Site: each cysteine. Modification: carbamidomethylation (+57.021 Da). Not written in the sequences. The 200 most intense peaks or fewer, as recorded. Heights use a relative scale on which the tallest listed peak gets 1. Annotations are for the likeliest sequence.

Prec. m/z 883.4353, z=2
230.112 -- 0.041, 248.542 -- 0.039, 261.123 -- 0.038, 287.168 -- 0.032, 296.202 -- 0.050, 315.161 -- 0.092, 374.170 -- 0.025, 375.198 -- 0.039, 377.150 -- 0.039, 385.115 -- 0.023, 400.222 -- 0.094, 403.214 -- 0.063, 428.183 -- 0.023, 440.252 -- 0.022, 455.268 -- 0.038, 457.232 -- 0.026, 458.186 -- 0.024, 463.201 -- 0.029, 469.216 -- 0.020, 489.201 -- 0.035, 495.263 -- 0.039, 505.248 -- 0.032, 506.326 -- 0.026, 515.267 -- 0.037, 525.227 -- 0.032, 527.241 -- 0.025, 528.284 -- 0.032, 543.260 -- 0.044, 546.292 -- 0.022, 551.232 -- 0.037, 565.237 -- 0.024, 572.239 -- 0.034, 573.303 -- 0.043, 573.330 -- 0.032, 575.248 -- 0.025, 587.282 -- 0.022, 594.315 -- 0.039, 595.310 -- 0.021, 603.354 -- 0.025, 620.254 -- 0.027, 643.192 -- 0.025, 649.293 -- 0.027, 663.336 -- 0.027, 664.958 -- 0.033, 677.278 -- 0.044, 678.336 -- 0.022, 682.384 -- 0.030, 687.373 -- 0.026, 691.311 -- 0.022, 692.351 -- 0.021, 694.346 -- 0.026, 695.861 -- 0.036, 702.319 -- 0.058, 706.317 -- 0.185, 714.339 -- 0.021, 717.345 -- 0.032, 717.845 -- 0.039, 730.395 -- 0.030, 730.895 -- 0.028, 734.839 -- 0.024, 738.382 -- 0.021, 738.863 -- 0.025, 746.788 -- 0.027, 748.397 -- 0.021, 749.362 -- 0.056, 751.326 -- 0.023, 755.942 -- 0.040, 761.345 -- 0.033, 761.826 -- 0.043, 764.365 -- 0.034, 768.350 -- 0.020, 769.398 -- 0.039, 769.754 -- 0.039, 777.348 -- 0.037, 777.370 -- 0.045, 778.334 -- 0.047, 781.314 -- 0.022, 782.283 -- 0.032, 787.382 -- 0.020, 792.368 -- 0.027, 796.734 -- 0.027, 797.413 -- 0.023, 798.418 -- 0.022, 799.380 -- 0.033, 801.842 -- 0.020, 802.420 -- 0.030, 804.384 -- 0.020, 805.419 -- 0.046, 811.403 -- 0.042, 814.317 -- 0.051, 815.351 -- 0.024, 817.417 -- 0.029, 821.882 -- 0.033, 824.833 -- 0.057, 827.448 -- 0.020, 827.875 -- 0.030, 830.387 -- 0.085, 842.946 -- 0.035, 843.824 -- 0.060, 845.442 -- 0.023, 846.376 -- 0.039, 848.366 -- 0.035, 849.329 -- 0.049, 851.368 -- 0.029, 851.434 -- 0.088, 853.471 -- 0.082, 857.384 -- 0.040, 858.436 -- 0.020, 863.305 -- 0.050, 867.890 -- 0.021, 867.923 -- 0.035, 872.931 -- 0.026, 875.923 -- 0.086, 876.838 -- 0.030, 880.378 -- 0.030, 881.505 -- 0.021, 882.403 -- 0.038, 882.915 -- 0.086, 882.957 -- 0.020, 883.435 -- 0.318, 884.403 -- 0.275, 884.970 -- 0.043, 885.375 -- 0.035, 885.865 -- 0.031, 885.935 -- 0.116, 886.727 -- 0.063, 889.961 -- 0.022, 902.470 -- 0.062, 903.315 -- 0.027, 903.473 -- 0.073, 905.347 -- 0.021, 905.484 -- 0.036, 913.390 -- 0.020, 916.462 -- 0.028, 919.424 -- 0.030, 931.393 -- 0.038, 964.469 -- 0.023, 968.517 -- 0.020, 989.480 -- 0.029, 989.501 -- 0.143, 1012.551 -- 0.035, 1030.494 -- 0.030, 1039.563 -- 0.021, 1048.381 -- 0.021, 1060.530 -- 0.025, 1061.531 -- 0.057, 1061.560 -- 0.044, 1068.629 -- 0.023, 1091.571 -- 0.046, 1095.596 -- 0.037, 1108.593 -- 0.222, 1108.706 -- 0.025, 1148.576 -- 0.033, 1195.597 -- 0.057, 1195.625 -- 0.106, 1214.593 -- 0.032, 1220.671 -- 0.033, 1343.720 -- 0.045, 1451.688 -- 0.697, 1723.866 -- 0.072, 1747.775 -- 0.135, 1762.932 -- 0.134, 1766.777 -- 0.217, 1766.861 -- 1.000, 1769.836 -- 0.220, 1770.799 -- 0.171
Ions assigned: [(573.33, "y5"), (805.42, "y7 +MT"), (902.47, "y8 +P"), (989.50, "y9 +S"), (495.26, "y9++"), (1060.53, "y10 +A"), (1451.69, "y13 +PMY"), (811.40, "y15++ +GL"), (315.16, "b4"), (543.26, "b6 +PM"), (706.32, "b7 +Y"), (777.35, "b8 +A"), (457.23, "y4-NH3"), (717.35, "y13-H2O++"), (717.85, "y13-NH3++"), (846.38, "b9-H2O"), (287.17, "a4"), (749.36, "a8"), (463.20, "int(PMYA)"), (505.25, "int(LPMY)")]
Top candidate: SGGLPMYASPMTVDALR, probability 0.99
Elemental formula: C76H124N20O24S2
Mass error: +1.2 ppm
Intensity explained: 18%
Bond coverage: 8 of 16
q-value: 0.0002
Residues whose order the peaks leave open: S1-G2, G3-L4, P5-M6, M11-T12, V13-R17

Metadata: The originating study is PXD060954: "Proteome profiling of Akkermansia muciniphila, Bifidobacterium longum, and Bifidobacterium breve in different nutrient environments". The biological source of the sample is Akkermansia muciniphila ATCC BAA-835. Sample conditions: strain: ATCC BAA-835; treatment: monoculture; medium: BHI base medium; material: cell pellet; time: 24 h. Cleavage enzyme: trypsin. Measured on timsTOF Pro.